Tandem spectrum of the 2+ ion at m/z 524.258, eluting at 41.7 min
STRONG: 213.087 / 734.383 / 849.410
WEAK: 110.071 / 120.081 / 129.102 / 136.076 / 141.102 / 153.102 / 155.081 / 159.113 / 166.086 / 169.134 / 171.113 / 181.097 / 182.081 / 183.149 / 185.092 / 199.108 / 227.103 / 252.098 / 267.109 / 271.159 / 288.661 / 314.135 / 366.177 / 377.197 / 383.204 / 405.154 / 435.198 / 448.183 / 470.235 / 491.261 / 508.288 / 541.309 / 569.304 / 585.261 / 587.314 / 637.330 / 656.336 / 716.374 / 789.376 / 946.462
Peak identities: 166.086 y1; 508.288 y4; 637.330 y5; 734.383 y6; 849.410 y7; 946.462 y8; 199.108 b2; 314.135 b3; 491.261 y4-NH3; 716.374 y6-H2O; 181.097 b2-H2O; 171.113 a2; 185.092 PD-CO internal; 213.087 PD internal; 227.103 PE internal; 383.204 PER internal; 470.235 PERS internal; 569.304 PERSV internal; 120.081 imm(F)
Call: TPDPERSVF [near certain]
Chemical formula: C46H70N12O16
Calculated monoisotopic mass: 1046.5033 Da
Matched intensity: 81%
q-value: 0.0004
Taxon: Homo sapiens

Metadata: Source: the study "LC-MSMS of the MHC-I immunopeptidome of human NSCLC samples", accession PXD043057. The sample under study is from Homo sapiens. Conditions of this sample: material: lung tumor tissue; clinical group: non-small cell lung carcinoma; extract: MHC class I immunoprecipitation (W6/32), eluted peptides. Data were acquired on peptides that had not been treated with a protease. The instrument used was orbitrap.